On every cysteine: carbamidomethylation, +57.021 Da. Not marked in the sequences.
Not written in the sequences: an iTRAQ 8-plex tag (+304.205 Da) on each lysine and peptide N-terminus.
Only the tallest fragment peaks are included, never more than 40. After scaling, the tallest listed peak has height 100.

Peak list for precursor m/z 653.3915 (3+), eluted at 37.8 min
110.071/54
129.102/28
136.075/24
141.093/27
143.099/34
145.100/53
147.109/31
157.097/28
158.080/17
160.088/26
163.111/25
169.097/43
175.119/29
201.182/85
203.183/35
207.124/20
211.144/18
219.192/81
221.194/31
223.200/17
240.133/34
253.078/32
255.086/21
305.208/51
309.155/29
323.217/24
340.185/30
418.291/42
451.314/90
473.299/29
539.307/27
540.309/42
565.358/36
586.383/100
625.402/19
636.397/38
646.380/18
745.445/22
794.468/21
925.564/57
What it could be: {"PALPLEPAASAANK": "secure, 99%"}
Modifications: only the fixed ones
Chemical formula: C74[13C]14H148N22[15N]2O25
Share of listed intensity explained: 30%
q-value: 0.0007
Organism: Penaeus vannamei
Neutral mass: 1957.153 Da
Stretches of unproven order: P1-A2, P4-E6, P7-A9, S10-A11
Labelled peaks: 451.314 = y1; 565.358 = y2; 636.397 = y3; 794.468 = y5; 473.299 = b2; 586.383 = b3; 925.564 = b6; 240.133 = internal PAA; 340.185 = internal PLE

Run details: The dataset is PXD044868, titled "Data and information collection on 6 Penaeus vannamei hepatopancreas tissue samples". The origin of the sample is Penaeus vannamei. Recorded for this sample: material: hepatopancreas; treatment: white spot syndrome virus infection; time: 12 h post infection. Protein digestion was performed with trypsin. Instrument for these spectra: Q Exactive HF.